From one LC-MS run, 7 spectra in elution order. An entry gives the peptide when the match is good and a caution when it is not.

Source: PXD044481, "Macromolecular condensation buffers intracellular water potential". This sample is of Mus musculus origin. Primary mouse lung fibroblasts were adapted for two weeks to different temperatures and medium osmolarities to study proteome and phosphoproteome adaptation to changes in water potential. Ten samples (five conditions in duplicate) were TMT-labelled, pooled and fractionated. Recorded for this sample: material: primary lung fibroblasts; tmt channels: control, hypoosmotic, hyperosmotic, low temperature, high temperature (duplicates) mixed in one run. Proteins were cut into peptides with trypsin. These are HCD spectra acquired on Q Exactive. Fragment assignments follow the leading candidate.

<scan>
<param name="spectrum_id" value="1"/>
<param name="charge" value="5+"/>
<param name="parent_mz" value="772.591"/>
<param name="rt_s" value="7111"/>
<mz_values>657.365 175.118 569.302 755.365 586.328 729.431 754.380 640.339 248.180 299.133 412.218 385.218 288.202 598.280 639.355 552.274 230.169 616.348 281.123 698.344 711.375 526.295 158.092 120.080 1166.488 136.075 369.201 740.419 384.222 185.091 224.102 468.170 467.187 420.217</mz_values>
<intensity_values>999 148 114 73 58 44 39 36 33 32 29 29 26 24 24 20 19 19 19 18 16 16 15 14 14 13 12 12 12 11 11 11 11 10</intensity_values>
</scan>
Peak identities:
175.12 y1
420.22 y4
1166.49 y12
616.35 b4
729.43 b5
158.09 y1-NH3
230.17 cleaved tag
ID: [+229.1629]-ELSGLPSGPSVGSGPPPPPPGPPPPPIPTSSGSDDSASR via the M+1 peak
Confidence: 0.60

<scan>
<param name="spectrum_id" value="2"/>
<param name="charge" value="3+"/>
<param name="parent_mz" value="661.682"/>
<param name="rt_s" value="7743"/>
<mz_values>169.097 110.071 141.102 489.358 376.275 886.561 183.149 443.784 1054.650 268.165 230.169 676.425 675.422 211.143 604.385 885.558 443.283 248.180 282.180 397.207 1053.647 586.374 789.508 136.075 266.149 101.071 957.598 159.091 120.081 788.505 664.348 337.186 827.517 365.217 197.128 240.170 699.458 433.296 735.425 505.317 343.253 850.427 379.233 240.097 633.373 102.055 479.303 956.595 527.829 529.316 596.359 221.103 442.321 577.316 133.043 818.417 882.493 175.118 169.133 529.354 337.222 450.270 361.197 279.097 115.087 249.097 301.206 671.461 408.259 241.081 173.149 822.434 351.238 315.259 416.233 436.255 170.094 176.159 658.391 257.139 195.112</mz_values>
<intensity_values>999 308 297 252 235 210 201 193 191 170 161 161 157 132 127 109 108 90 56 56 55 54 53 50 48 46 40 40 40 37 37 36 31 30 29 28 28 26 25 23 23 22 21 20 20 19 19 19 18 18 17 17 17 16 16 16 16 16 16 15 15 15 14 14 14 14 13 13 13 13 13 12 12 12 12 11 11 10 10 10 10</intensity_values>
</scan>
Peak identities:
376.28 y1
505.32 y2
633.37 y3
301.21 b1
577.32 b3
664.35 b4
850.43 b5
822.43 a5
101.07 Q immonium
102.06 E immonium
120.08 F immonium
159.09 W immonium
230.17 cleaved tag
ID: [+229.1629]-AFESWLEQEQEK[+229.1629] via the M+1 peak
Confidence: 0.75

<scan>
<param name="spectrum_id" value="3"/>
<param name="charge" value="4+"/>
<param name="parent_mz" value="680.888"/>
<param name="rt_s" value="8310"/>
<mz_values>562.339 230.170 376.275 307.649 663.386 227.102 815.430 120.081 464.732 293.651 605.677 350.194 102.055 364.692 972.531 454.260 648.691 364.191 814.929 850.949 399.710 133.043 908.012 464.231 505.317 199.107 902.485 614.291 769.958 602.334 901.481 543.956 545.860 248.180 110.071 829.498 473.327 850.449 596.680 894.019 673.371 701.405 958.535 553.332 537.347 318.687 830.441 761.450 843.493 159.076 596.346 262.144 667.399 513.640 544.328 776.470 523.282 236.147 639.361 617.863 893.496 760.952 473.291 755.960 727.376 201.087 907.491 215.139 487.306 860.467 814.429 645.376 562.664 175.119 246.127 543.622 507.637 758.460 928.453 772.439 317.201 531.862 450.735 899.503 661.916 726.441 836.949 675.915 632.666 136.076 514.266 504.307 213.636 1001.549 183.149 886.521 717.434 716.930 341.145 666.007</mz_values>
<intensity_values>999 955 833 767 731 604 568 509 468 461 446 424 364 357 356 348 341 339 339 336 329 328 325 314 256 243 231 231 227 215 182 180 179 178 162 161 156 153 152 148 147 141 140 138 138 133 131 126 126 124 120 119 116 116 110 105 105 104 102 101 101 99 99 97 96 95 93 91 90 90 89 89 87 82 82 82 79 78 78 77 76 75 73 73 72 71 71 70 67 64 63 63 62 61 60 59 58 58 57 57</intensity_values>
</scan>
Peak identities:
376.28 y1
505.32 y2
562.34 y3
663.39 y4
776.47 y5
545.86 b5(2+)
675.92 b7(2+)
726.44 b8(2+)
769.96 b9(2+)
513.64 b9(3+)
843.49 b10(2+)
562.66 b10(3+)
908.01 b11(2+)
605.68 b11(3+)
972.53 b12(2+)
648.69 b12(3+)
487.31 y2-H2O
544.33 y3-H2O
645.38 y4-H2O
758.46 y5-H2O
537.35 b5-NH3(2+)
667.40 b7-NH3(2+)
717.43 b8-H2O(2+)
760.95 b9-H2O(2+)
761.45 b9-NH3(2+)
899.50 b11-NH3(2+)
102.06 E immonium
120.08 F immonium
136.08 Y immonium
230.17 cleaved tag
ID: [+229.1629]-RFSLK[+229.1629]PYTSFEELTGEK[+229.1629] via the M+1 peak
Confidence: 0.99
PTMs: a TMT 6/10/11-plex tag on the N-terminus, a TMT 6/10/11-plex tag on K5 and a TMT 6/10/11-plex tag on K17; Bond coverage: 11 of 16

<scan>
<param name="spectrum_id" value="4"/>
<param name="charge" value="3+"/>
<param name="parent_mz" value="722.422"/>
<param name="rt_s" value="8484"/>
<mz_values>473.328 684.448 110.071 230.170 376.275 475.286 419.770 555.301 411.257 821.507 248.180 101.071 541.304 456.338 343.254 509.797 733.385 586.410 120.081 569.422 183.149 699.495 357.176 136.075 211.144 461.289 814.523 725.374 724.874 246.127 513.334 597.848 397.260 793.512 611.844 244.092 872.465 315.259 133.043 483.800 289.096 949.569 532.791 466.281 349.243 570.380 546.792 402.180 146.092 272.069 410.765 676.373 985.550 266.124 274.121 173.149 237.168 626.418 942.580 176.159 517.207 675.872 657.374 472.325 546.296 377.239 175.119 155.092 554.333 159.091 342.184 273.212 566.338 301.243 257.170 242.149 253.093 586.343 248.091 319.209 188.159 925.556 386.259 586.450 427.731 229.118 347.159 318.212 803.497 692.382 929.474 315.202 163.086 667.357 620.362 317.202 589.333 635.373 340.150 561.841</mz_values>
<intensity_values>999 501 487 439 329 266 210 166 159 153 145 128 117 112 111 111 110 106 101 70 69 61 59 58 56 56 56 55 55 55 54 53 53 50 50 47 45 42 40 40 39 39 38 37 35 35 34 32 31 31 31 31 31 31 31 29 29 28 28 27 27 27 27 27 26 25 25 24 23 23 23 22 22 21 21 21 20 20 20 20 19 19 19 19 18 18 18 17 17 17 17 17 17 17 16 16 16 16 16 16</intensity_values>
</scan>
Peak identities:
376.28 y1
473.33 y2
237.17 y2(2+)
586.41 y3
699.50 y4
814.52 y5
942.58 y6
343.25 b1
456.34 b2
569.42 b3
684.45 b4
821.51 b5
411.26 b5(2+)
949.57 b6
475.29 b6(2+)
555.30 b7(2+)
611.84 b8(2+)
675.87 b9(2+)
733.39 b10(2+)
925.56 y6-NH3
803.50 b5-H2O
466.28 b6-H2O(2+)
546.30 b7-H2O(2+)
546.79 b7-NH3(2+)
667.36 b9-NH3(2+)
724.87 b10-NH3(2+)
315.26 a1
793.51 a5
183.15 int LP-CO
211.14 int LP
229.12 int LD
242.15 int LQ
244.09 int QD
246.13 int C[+57.0215]L-CO
253.09 int DH
266.12 int HQ
274.12 int C[+57.0215]L
289.10 int QC[+57.0215]
357.18 int LQD
402.18 int QC[+57.0215]L
517.21 int C[+57.0215]LQD
101.07 Q immonium
110.07 H immonium
133.04 C(cam) immonium
230.17 cleaved tag
676.37 b9(2+)+i
725.37 b10-NH3(2+)+i
ID: [+229.1629]-LLLDHQC[+57.0215]LQDLLPK[+229.1629] via the M+1 peak
Confidence: 0.99
PTMs: a TMT 6/10/11-plex tag on the N-terminus, carbamidomethylation on C7 and a TMT 6/10/11-plex tag on K14; Bond coverage: 13 of 13

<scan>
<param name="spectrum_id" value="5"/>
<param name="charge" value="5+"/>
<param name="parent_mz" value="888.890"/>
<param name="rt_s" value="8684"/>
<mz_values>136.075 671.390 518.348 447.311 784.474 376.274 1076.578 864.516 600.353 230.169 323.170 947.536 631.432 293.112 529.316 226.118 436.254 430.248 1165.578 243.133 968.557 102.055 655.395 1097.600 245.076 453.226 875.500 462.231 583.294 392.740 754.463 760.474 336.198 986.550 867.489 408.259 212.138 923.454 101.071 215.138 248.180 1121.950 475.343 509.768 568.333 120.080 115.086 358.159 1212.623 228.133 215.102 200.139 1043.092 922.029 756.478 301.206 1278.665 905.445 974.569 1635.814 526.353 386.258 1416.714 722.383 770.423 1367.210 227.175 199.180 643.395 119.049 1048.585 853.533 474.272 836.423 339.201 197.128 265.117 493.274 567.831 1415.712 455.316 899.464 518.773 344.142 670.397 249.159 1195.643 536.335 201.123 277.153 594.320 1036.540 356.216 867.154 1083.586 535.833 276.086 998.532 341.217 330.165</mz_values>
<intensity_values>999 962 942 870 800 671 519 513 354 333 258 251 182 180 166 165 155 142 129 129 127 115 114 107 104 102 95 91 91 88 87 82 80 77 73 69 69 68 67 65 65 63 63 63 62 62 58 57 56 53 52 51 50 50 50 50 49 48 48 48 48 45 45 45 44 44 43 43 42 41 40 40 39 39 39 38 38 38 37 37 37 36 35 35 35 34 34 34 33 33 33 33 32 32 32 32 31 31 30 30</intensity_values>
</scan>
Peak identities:
376.27 y1
447.31 y2
518.35 y3
631.43 y4
760.47 y5
875.50 y6
974.57 y7
864.52 y12(2+)
922.03 y13(2+)
986.55 y14(2+)
1043.09 y15(2+)
301.21 b1
430.25 b2
529.32 b3
600.35 b4
671.39 b5
784.47 b6
947.54 b7
1076.58 b8
643.40 a5
756.48 a6
1048.59 a8
199.18 int LL-CO
201.12 int SL
215.10 int VD
215.14 int LE-CO
226.12 int PQ
227.18 int LL
243.13 int LE
245.08 int ED
249.16 int IY-CO
265.12 int YE-CO
277.15 int IY
293.11 int YE
323.17 int PPQ
330.17 int SLE
339.20 int PQI
344.14 int VDE
356.22 int LEL
358.16 int LED
436.25 int PPQI
455.32 int PK[+229.1629]
493.27 int PPQIG
526.35 int PK[+229.1629]A
594.32 int PPQIGT
655.40 int PK[+229.1629]AE
754.46 int PK[+229.1629]AEV
853.53 int PK[+229.1629]AEVV
101.07 Q immonium
102.06 E immonium
136.08 Y immonium
230.17 cleaved tag
ID: [+229.1629]-AEVAAIYEPPQIGTQNSLELLEDPK[+229.1629]AEVVDEIAAK[+229.1629] via the M+2 peak
Confidence: 0.90
PTMs: a TMT 6/10/11-plex tag on the N-terminus, a TMT 6/10/11-plex tag on K25 and a TMT 6/10/11-plex tag on K35; Bond coverage: 19 of 34

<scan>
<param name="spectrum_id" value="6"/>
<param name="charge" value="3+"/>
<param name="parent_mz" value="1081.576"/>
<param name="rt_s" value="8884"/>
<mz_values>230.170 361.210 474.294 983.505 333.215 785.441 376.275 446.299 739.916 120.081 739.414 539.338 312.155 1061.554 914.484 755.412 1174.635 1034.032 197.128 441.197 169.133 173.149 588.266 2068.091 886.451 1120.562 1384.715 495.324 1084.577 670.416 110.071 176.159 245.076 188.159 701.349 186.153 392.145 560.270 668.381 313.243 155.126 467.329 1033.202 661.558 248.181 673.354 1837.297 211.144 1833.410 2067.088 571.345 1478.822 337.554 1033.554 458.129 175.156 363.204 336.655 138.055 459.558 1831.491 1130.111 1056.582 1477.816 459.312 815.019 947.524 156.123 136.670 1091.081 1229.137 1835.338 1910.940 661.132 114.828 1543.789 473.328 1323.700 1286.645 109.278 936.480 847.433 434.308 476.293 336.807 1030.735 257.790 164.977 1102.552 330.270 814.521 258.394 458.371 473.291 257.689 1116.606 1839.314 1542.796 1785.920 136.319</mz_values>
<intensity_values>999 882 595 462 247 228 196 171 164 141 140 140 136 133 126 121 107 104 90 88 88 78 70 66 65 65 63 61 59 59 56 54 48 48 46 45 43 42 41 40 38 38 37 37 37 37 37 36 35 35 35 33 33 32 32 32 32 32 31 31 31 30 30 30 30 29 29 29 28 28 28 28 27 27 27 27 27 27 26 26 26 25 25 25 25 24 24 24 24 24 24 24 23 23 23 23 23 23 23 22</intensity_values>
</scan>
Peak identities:
376.28 y1
539.34 y2
668.38 y3
755.41 y4
886.45 y5
983.51 y6
1120.56 y7
1477.82 y8
739.41 y8(2+)
2067.09 y13
1034.03 y13(2+)
361.21 b1
474.29 b2
571.35 b3
670.42 b4
785.44 b5
914.48 b6
1061.55 b7
1174.64 b8
1102.55 y7-H2O
333.22 a1
446.30 a2
1033.55 a7
169.13 int PV-CO
197.13 int PV
211.14 int LP
245.08 int DE
312.16 int PVD
392.15 int DEF
441.20 int PVDE
467.33 int K[+229.1629]H-CO
473.29 int DK[+229.1629]
495.32 int K[+229.1629]H
588.27 int PVDEF
701.35 int PVDEFL
947.52 int PVMFDK[+229.1629]
110.07 H immonium
120.08 F immonium
230.17 cleaved tag
739.92 y8(2+)+i
1478.82 y8+i
2068.09 y13+i
ID: [+229.1629]-MLPVDEFLPVMFDK[+229.1629]HPMSEYK[+229.1629] via the M+2 peak
Confidence: 0.99
PTMs: a TMT 6/10/11-plex tag on the N-terminus, a TMT 6/10/11-plex tag on K14 and a TMT 6/10/11-plex tag on K21; Bond coverage: 16 of 20

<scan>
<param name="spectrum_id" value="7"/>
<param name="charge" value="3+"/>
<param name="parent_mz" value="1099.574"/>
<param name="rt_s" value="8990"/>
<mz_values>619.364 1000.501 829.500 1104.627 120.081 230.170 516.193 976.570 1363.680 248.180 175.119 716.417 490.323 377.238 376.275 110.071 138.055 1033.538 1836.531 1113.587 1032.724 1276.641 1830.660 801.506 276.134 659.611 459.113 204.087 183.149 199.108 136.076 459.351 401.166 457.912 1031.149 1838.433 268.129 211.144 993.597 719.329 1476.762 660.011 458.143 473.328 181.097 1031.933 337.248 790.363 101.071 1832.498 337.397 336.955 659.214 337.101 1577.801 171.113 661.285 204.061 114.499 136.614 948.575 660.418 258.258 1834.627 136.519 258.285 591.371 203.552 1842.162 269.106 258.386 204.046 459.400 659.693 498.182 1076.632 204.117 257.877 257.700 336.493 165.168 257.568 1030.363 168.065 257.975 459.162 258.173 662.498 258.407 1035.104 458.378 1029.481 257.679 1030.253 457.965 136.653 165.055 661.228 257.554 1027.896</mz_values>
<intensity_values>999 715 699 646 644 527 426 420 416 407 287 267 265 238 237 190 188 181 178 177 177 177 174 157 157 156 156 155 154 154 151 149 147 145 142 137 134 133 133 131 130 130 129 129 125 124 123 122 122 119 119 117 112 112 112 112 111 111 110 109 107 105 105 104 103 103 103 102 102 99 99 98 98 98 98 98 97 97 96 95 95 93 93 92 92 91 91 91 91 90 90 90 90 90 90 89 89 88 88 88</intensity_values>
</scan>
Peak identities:
175.12 y1
719.33 y5
790.36 y6
1000.50 y8
1113.59 y9
1276.64 y10
1363.68 y11
1476.76 y12
1577.80 y13
377.24 b1
490.32 b2
619.36 b3
716.42 b4
829.50 b5
976.57 b6
1104.63 b7
591.37 a3
801.51 a5
948.58 a6
1076.63 a7
401.17 int PTSD
516.19 int PTSDD
101.07 Q immonium
110.07 H immonium
120.08 F immonium
136.08 Y immonium
230.17 cleaved tag
ID: [+229.1629]-FLEPIFQPTSDDVTISYLPLAHMFER via the M+1 peak
Confidence: 0.90
PTMs: a TMT 6/10/11-plex tag on the N-terminus; Bond coverage: 16 of 25